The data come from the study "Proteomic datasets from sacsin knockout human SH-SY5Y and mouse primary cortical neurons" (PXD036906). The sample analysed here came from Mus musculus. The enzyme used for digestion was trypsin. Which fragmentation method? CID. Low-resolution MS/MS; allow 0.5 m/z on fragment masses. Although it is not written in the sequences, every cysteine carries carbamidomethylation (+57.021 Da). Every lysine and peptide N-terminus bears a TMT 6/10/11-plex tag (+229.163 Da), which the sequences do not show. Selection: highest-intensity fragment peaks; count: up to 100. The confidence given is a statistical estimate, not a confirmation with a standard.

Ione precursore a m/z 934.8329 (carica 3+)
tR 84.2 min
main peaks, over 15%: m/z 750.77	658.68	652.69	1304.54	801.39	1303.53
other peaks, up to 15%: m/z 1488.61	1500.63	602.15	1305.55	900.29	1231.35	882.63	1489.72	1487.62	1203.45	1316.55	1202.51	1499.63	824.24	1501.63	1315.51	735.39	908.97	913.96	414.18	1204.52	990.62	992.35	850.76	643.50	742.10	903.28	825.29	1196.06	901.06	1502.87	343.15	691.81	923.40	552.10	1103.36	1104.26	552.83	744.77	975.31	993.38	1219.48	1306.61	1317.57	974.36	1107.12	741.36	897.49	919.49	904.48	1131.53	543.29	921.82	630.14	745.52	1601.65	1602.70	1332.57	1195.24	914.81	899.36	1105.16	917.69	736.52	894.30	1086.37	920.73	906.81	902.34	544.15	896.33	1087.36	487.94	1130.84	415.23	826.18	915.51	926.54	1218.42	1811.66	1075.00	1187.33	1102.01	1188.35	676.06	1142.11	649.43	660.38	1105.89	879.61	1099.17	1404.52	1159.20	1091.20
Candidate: LFGTSPAAEVTPSPPEPAPALEAPAR (99%)
PTMs: only the fixed ones
Formula: C124[13C]4H201N30[15N]O39
Calculated mass: 2801.4802 Da
Precursor error: -1.2 ppm
Backbone bonds with an ion: 7 of 25
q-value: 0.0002
From protein: Rab-like protein 6 (Rabl6, Q5U3K5)
Protein positions: 373-398
Residues whose order the peaks leave open: L1-A7, A8-V10, P12-S13, P14-E16, P17-A18, P19-E22, A23-R26
Annotated peaks: {"750.77": "y_15^2", "658.68": "y_13^2", "652.69": "b_11^2", "801.39": "y_16^2", "1303.53": "b_11", "602.15": "b_10^2", "1487.62": "b_13", "1202.51": "b_10", "1499.63": "y_15", "824.24": "y_8", "1315.51": "y_13", "414.18": "y_4", "992.35": "y_10", "903.28": "b_7", "825.29": "y_8 iso1", "993.38": "y_10 iso1", "904.48": "b_7 iso1", "630.14": "b_4-H2O", "415.23": "y_4 iso1"}